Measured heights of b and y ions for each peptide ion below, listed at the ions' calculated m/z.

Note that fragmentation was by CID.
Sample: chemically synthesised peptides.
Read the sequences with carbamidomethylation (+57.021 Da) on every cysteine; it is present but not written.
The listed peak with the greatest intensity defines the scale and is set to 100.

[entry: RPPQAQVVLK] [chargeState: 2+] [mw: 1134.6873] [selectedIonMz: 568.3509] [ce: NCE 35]
Mass	I	ion
254.161	2.2	b2
260.197	25.9	y2
275.658	0.6	b5++
329.218	0.1	y6++
339.688	8.8	b6++
351.214	0.2	b3
359.265	10.3	y3
389.222	29.2	b7++
393.248	0.2	y7++
438.756	47.1	b8++
441.774	1.1	y8++
458.334	4.0	y4
479.272	3.6	b4
490.300	7.0	y9++
495.298	29.8	b9++
550.310	4.7	b5
586.392	0.9	y5
657.429	1.5	y6
678.368	17.6	b6
777.437	48.0	b7
785.488	0.9	y7
876.505	100.0	b8
882.541	3.4	y8
979.594	16.2	y9
989.589	58.9	b9

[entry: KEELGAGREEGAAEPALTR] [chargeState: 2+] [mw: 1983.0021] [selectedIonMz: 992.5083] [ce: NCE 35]
Mass	I	ion
276.167	0.3	y2
387.187	1.2	b3
389.251	2.6	y3
443.243	13.9	y9++
460.288	8.3	y4
500.271	0.7	b4
507.764	0.3	y10++
557.293	93.3	b5
557.341	93.3	y5
572.286	0.4	y11++
614.302	0.6	b12++
628.330	2.4	b6
649.820	0.6	b13++
650.336	4.2	y12++
678.847	3.5	y13++
685.352	11.4	b7
686.383	7.3	y6
714.342	6.1	b14++
714.365	6.1	y14++
742.876	7.9	y15++
757.420	8.7	y7
762.868	0.7	b15++
798.387	6.1	b16++
799.418	47.0	y16++
828.457	6.1	y8
841.453	14.0	b8
854.929	23.6	b17++
863.940	100.0	y17++
885.479	48.1	y9
928.461	44.9	y18++
970.495	25.2	b9
1014.521	12.8	y10
1099.538	33.3	b10
1143.564	16.4	y11
1156.559	1.6	b11
1227.596	3.0	b12
1298.634	10.5	b13
1299.665	3.9	y12
1356.687	1.1	y13
1427.676	95.7	b14
1427.724	95.7	y14
1484.745	0.4	y15
1524.729	0.9	b15
1595.766	2.7	b16
1708.850	2.4	b17
1726.872	0.3	y17
1809.898	3.1	b18

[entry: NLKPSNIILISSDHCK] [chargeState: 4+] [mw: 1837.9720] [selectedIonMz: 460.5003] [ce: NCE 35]
Mass	I	ion
147.113	4.7	y1
178.618	0.8	b3++
187.081	4.6	y4+++
216.092	0.9	y5+++
227.145	6.4	b4++
228.134	12.3	b2
245.103	2.7	y6+++
280.118	3.3	y4++
307.143	1.6	y2
320.492	4.9	y8+++
323.634	4.3	y5++
327.682	5.3	b6++
356.229	8.5	b3
358.187	15.7	y9+++
367.150	23.5	y6++
384.224	19.1	b7++
395.881	11.2	y10+++
423.692	24.2	y7++
440.766	35.0	b8++
444.202	18.7	y3
480.234	100.0	y8++
495.257	16.2	y13+++
497.308	4.9	b9++
511.619	4.6	b14+++
536.776	95.3	y9++
537.956	89.0	y14+++
540.314	6.2	b5
559.229	12.1	y4
564.963	5.2	b15+++
575.650	7.5	y15+++
593.318	11.1	y10++
597.366	32.9	b11++
646.261	5.7	y5
654.357	24.0	b6
693.856	2.7	y12++
698.396	0.2	b13++
733.293	35.7	y6
742.382	2.4	y13++
766.925	0.6	b14++
767.441	20.8	b7
806.430	1.3	y14++
846.377	0.8	y7
880.525	2.0	b8

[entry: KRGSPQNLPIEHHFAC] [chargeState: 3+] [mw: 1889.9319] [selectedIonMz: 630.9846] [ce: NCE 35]
Mass	I	ion
179.048	2.7	y1
215.132	0.1	b4++
250.086	7.2	y2
263.658	0.4	b5++
285.203	2.0	b2
327.688	3.1	b6++
336.140	1.0	y5++
342.225	0.4	b3
384.709	12.2	b7++
397.154	5.3	y3
400.661	0.4	y6++
429.257	1.1	b4
441.251	52.0	b8++
457.203	1.2	y7++
489.778	7.8	b9++
505.729	39.5	y8++
526.310	2.2	b5
534.213	5.6	y4
546.320	7.3	b10++
562.271	11.0	y9++
610.841	7.7	b11++
619.293	11.5	y10++
654.368	9.6	b6
671.272	9.7	y5
679.370	9.8	b12++
683.322	0.2	y11++
731.848	0.7	y12++
747.900	27.3	b13++
768.411	9.3	b7
775.364	0.6	y13++
800.314	10.9	y6
803.875	2.0	y14++
821.434	47.8	b14++
856.953	68.6	b15++
881.495	39.0	b8
913.398	6.0	y7
978.548	0.1	b9
1010.451	100.0	y8
1091.632	0.7	b10
1123.535	1.6	y9
1220.675	0.8	b11
1237.578	1.2	y10
1357.734	0.2	b12

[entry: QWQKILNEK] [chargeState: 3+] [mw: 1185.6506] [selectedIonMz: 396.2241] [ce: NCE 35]
Mass	I	ion
147.113	9.8	y1
195.603	1.0	y3++
252.145	7.4	y4++
276.155	3.1	y2
286.153	2.1	b4++
308.687	51.3	y5++
315.145	4.8	b2
342.695	5.6	b5++
372.734	45.0	y6++
399.237	0.4	b6++
436.764	22.1	y7++
443.204	2.1	b3
456.259	2.9	b7++
503.282	100.0	y4
520.780	32.2	b8++
529.803	21.7	y8++
571.299	4.7	b4
616.366	17.1	y5
684.383	1.2	b5
744.461	0.6	y6
797.467	0.1	b6
872.520	0.1	y7
911.510	0.4	b7

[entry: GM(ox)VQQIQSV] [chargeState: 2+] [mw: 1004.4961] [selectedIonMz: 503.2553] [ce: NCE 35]
Mass	I	ion
205.064	35.6	b2
205.118	35.6	y2
304.133	25.6	b3
333.177	42.6	y3
432.191	75.0	b4
446.261	100.0	y4
560.250	42.7	b5
574.320	20.6	y5
673.334	44.3	b6
702.378	16.0	y6
801.392	41.8	b7
801.446	41.8	y7
888.424	19.8	b8

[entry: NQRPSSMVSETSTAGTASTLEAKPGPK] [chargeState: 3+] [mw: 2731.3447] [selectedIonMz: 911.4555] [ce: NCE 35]
Mass	I	ion
292.151	0.3	b5++
299.190	0.8	y6++
301.187	5.0	y3
335.667	0.3	b6++
398.240	37.1	y4
399.210	15.5	b3
401.187	1.1	b7++
420.253	3.1	y8++
450.721	5.1	b8++
494.237	2.0	b9++
496.263	2.1	b4
514.293	6.6	y10++
526.335	9.6	y5
549.811	11.3	y11++
558.759	6.9	b10++
583.295	1.8	b5
597.372	25.7	y6
600.335	12.0	y12++
609.283	17.6	b11++
628.846	17.4	y13++
664.364	6.9	y14++
670.327	6.8	b6
703.322	11.3	b13++
714.888	10.3	y15++
726.414	36.5	y7
738.841	5.9	b14++
758.404	11.4	y16++
767.352	15.4	b15++
801.367	13.0	b7
808.928	27.7	y17++
817.876	15.7	b16++
839.499	40.7	y8
853.394	17.6	b17++
873.449	5.3	y18++
896.910	16.5	b18++
900.436	28.5	b8
916.965	2.0	y19++
940.546	27.3	y9
947.434	2.6	b19++
966.500	100.0	y20++
987.468	9.2	b9
1027.578	64.0	y10
1068.497	13.7	b21++
1075.536	1.7	y22++
1098.615	35.2	y11
1104.016	9.3	b22++
1116.510	16.6	b10
1167.578	25.2	y24++
1168.063	25.2	b23++
1199.663	20.3	y12
1216.590	4.7	b24++
1217.558	18.0	b11
1245.100	7.3	b25++
1245.629	9.1	y25++
1256.684	55.3	y13
1293.627	2.6	b26++
1304.590	7.0	b12
1309.658	8.0	y26++
1327.722	16.9	y14
1405.638	6.8	b13
1428.769	3.9	y15
1476.675	11.5	b14
1515.801	3.6	y16
1533.696	6.0	b15
1616.849	2.5	y17
1634.744	1.6	b16
1705.781	4.2	b17
1745.892	0.3	y18
1792.813	0.7	b18
1832.924	0.9	y19
1893.861	0.2	b19

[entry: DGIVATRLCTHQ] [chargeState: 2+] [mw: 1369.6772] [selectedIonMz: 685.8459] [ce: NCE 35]
Mass	I	ion
284.135	9.2	y2
286.140	14.7	b3
357.201	1.8	b7++
385.183	11.3	y3
385.208	11.3	b4
407.703	0.4	y6++
413.743	0.5	b8++
456.245	5.4	b5
458.227	1.9	y7++
493.745	8.0	y8++
493.758	8.0	b9++
543.280	24.8	y9++
544.282	1.9	b10++
545.214	11.6	y4
557.293	1.7	b6
599.822	6.8	y10++
612.811	47.5	b11++
628.332	100.0	y11++
658.298	10.3	y5
713.394	11.4	b7
814.399	9.3	y6
826.478	16.7	b8
915.447	17.5	y7
986.484	60.4	y8
986.509	60.4	b9
1085.552	15.8	y9
1087.556	33.6	b10
1198.636	0.3	y10
1224.615	17.2	b11

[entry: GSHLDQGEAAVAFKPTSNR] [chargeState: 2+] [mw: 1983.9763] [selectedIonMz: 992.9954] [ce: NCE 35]
Mass	I	ion
282.120	2.1	b3
289.162	0.4	y2
376.194	1.7	y3
395.204	7.8	b4
448.199	0.4	b9++
477.242	3.1	y4
510.231	28.6	b5
510.285	28.6	y9++
533.252	0.6	b11++
574.294	99.3	y5
581.322	0.3	y11++
638.289	9.6	b6
642.304	0.3	b13++
674.354	0.7	y13++
695.311	4.9	b7
702.389	47.2	y6
706.352	0.6	b14++
738.384	7.8	y14++
754.878	1.1	b15++
795.897	10.2	y15++
805.402	1.9	b16++
824.353	19.4	b8
849.458	38.4	y7
852.439	12.0	y16++
895.390	25.0	b9
920.495	100.0	y8
964.485	5.3	y18++
966.428	49.4	b10
1019.563	36.7	y9
1065.496	62.7	b11
1090.600	29.4	y10
1136.533	38.1	b12
1161.637	34.6	y11
1283.601	50.6	b13
1290.680	7.1	y12
1347.702	29.9	y13
1411.696	40.6	b14
1475.760	33.9	y14
1508.749	0.5	b15
1590.787	16.1	y15
1609.797	1.5	b16
1696.829	0.3	b17
1703.871	4.3	y16
1810.872	2.9	b18
1840.930	0.2	y17

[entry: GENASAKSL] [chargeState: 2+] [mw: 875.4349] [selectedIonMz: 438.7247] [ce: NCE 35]
Mass	I	ion
132.102	8.7	y1
187.071	31.7	b2
219.134	51.5	y2
253.153	0.6	y5++
301.114	12.8	b3
329.661	2.2	b7++
345.693	38.1	y7++
347.229	22.5	y3
372.151	56.5	b4
373.177	17.8	b8++
410.214	2.9	y8++
418.266	33.7	y4
459.183	14.7	b5
505.298	100.0	y5
530.221	29.9	b6
576.335	33.6	y6
658.315	48.0	b7
690.378	69.2	y7
745.348	37.2	b8
819.421	0.1	y8

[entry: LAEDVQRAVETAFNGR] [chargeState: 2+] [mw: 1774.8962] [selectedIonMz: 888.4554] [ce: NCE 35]
Mass	I	ion
314.171	0.7	b3
346.183	2.0	y3
429.198	2.9	b4
442.235	1.3	b8++
447.227	0.7	y8++
482.746	1.0	y9++
493.252	6.3	y4
528.266	1.6	b5
556.291	3.3	b10++
560.797	3.2	y10++
564.289	4.9	y5
606.815	1.6	b11++
624.826	4.9	y11++
642.333	1.9	b12++
656.325	3.2	b6
665.337	35.2	y6
674.360	100.0	y12++
731.873	44.7	y13++
794.379	13.4	y7
796.395	5.0	y14++
801.400	3.3	b15++
812.426	10.7	b7
831.913	18.7	y15++
893.448	4.8	y8
964.485	19.8	y9
982.532	10.3	b9
1111.574	34.6	b10
1120.586	0.6	y10
1212.622	4.4	b11
1248.644	0.9	y11
1283.659	8.9	b12
1430.727	5.0	b13
1544.770	1.9	b14
1601.792	5.4	b15